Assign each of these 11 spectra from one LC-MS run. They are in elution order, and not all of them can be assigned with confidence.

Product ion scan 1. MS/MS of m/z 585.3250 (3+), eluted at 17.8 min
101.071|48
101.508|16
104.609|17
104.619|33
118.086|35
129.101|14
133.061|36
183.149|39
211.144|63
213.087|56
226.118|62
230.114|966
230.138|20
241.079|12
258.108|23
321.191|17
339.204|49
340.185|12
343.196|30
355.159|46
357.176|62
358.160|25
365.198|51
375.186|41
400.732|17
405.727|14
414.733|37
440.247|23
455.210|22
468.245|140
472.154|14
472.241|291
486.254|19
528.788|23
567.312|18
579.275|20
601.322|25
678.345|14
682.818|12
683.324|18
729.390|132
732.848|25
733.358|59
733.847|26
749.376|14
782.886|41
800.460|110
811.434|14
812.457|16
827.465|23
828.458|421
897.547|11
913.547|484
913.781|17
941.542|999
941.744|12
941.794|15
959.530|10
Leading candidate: not identified

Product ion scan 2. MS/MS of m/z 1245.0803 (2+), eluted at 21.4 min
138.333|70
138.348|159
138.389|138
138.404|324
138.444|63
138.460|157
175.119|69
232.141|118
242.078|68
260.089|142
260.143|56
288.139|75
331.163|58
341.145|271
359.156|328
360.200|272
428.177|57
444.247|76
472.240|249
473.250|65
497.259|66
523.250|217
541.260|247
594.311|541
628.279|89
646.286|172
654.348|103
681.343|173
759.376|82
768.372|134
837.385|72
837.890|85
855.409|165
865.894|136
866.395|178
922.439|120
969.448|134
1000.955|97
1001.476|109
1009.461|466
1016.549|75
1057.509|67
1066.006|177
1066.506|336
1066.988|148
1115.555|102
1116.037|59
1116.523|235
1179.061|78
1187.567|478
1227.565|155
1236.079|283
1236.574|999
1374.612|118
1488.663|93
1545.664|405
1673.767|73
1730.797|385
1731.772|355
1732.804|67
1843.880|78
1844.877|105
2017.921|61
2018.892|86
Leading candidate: unidentified

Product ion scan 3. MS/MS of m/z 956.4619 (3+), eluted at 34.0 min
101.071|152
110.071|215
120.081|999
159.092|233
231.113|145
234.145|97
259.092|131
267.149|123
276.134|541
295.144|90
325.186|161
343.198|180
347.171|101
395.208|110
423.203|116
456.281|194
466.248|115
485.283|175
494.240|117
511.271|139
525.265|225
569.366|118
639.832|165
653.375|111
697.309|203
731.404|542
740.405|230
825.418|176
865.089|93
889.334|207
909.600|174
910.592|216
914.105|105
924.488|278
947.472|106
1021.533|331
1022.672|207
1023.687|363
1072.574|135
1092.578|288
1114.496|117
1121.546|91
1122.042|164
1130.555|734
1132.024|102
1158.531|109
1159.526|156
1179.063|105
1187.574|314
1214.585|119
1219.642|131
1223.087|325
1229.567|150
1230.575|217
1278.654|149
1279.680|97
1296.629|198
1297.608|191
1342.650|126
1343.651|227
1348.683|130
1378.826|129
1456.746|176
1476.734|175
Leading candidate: unidentified

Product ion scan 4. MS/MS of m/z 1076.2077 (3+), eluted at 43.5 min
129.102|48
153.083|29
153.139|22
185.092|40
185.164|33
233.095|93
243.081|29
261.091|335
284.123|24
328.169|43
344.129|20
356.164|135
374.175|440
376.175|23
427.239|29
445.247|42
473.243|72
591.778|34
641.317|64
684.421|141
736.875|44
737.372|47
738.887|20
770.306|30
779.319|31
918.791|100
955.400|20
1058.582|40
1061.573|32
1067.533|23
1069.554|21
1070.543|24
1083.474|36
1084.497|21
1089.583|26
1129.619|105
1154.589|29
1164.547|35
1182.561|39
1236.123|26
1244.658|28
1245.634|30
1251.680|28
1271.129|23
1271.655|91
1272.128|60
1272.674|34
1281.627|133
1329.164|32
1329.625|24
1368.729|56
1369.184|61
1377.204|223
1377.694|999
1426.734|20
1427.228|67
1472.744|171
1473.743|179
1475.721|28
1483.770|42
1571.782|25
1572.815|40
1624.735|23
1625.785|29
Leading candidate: no peptide assigned

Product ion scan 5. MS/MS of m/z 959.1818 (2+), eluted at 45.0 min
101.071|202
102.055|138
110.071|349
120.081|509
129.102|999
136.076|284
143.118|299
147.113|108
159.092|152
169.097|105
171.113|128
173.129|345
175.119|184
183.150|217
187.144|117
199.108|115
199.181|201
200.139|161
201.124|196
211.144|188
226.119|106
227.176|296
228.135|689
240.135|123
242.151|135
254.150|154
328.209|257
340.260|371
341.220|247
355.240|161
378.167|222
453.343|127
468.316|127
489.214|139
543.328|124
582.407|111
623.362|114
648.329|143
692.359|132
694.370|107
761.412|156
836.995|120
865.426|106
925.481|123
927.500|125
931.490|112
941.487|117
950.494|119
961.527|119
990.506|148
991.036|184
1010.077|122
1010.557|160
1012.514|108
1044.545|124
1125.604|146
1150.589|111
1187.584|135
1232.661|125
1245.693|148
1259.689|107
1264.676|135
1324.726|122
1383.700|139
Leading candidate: not identified

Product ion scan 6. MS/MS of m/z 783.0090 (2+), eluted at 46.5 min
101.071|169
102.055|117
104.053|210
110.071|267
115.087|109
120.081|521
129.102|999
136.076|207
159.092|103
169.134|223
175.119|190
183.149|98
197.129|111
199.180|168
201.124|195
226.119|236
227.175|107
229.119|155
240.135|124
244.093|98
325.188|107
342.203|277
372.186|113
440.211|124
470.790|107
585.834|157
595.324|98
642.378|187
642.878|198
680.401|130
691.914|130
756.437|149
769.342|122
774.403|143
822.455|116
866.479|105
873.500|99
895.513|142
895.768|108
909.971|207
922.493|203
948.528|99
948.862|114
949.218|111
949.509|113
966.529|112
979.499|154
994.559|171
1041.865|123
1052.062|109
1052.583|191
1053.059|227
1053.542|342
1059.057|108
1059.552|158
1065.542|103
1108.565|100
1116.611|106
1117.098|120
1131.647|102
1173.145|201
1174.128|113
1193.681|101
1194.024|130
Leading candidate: no confident match

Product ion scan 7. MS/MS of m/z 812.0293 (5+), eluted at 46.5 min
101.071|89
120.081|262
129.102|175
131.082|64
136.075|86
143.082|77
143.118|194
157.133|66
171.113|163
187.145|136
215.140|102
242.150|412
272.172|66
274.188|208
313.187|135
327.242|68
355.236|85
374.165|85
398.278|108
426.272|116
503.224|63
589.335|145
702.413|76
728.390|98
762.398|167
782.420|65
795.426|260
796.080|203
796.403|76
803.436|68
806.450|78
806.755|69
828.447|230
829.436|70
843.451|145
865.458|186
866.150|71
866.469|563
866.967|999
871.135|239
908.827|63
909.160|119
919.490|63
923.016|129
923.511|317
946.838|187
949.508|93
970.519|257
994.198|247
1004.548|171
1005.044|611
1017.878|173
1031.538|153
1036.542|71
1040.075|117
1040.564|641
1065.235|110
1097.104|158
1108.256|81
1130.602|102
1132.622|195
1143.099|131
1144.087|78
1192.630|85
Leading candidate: unknown
Part of the spectrum fits: GIALAYLPAAYAKVGTELEIDVR (3+, m/z 811.79): 171.113 b2, 242.150 b3, 274.188 y2, 355.236 b4, 426.272 b5, 589.335 b6, 1031.538 y9, 1130.602 y10

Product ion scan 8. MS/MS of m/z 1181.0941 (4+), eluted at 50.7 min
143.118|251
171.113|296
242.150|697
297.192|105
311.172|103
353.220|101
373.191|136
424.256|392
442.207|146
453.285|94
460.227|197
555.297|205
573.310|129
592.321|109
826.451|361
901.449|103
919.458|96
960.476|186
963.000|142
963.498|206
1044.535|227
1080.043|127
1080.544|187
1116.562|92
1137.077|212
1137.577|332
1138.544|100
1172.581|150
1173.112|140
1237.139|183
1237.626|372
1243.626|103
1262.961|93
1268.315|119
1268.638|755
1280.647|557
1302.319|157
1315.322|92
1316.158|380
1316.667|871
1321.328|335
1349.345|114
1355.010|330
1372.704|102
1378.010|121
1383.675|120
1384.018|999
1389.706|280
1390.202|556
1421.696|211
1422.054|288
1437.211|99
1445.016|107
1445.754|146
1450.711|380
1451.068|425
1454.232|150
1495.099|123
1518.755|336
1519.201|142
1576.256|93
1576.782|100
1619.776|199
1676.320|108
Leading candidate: no reliable match

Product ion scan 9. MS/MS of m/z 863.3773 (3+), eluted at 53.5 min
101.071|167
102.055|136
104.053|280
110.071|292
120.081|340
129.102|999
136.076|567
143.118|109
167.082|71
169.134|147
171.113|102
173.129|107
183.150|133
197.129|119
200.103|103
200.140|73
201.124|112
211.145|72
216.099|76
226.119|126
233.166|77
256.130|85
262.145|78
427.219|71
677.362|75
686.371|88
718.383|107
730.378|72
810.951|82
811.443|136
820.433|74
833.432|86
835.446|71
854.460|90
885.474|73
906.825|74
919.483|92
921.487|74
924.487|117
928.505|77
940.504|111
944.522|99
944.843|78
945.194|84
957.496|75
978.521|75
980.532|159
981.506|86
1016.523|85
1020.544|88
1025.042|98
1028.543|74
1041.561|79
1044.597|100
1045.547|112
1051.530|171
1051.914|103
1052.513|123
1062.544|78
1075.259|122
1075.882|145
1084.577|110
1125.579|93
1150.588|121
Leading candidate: no confident match

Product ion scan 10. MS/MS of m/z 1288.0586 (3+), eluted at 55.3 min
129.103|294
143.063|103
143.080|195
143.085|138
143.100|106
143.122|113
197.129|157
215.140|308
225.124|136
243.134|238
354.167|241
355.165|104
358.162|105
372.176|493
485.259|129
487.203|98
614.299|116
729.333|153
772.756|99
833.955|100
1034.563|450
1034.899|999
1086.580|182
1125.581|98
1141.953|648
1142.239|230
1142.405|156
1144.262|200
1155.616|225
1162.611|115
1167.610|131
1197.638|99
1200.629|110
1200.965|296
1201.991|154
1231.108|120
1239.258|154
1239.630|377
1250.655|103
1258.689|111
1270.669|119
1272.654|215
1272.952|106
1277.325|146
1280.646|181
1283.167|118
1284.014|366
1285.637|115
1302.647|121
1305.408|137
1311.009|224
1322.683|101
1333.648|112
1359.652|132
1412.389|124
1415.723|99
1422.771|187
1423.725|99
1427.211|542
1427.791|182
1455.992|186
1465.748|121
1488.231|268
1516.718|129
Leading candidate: no reliable match

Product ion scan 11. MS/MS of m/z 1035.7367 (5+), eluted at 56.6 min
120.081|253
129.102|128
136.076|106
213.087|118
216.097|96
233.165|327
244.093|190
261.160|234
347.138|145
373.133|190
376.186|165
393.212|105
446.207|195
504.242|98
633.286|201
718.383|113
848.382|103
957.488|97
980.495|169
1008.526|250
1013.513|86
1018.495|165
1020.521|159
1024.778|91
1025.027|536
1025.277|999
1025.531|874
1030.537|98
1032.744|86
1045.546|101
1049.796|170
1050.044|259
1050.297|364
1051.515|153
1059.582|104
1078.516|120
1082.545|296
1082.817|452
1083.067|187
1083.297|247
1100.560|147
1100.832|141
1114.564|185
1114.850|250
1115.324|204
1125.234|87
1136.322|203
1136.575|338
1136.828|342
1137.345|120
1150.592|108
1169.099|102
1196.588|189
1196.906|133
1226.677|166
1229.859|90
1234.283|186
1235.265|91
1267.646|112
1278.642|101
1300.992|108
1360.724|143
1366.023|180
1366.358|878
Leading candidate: no peptide assigned

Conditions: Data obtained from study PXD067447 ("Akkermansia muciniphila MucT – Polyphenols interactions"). Material from Akkermansia muciniphila ATCC BAA-835 was analysed. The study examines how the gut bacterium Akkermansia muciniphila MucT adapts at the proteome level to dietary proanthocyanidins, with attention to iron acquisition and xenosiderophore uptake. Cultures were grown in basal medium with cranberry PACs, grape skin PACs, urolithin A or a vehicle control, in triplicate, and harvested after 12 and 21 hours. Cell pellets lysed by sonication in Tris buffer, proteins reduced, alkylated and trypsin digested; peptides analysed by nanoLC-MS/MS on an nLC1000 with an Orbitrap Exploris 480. Cleavage enzyme: trypsin. The instrument was Orbitrap Exploris 480, and the fragmentation method was HCD.